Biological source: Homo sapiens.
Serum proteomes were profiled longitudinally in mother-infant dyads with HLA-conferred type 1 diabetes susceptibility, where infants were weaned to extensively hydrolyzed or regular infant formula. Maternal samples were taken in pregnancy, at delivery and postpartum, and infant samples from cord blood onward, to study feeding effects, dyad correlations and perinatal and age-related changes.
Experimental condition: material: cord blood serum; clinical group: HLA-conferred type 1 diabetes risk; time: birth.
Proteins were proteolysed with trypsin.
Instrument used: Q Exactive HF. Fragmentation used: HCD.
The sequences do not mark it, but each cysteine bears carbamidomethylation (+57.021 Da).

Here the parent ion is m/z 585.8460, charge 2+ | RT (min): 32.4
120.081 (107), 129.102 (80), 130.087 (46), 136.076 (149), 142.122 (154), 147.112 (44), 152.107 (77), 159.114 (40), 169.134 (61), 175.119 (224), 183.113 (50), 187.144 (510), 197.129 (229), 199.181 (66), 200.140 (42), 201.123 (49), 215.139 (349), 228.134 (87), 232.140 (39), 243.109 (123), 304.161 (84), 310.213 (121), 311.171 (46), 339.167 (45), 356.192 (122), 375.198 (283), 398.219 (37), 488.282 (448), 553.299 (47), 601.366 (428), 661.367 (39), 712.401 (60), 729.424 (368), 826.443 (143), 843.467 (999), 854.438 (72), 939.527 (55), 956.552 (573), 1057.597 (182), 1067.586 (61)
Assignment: LTINQLLAER, probability 0.99
Modified residues: none
Calculated monoisotopic mass: 1169.6768 Da
Error: +0.5 ppm
Explained intensity: 81%
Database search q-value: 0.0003
Species: Homo sapiens
Specificity: one end was not made by the enzyme
Order taken from the database: none
Peak assignments: y1 +R (175.119) | y2 +E (304.161) | y3 +A (375.198) | y4 +L (488.282) | y5 +L (601.366) | y6 +Q (729.424) | y7 +N (843.467) | y8 +I (956.552) | y9 +T (1057.597) | b2 +LT (215.139) | y6-NH3 (712.401) | y7-NH3 (826.443) | y8-NH3 (939.527) | b2-H2O (197.129) | b3-H2O (310.213) | b5-NH3 (553.299) | a2 (187.144) | internal IN-CO (200.140) | internal IN (228.134) | internal NQ (243.109) | internal INQ (356.192)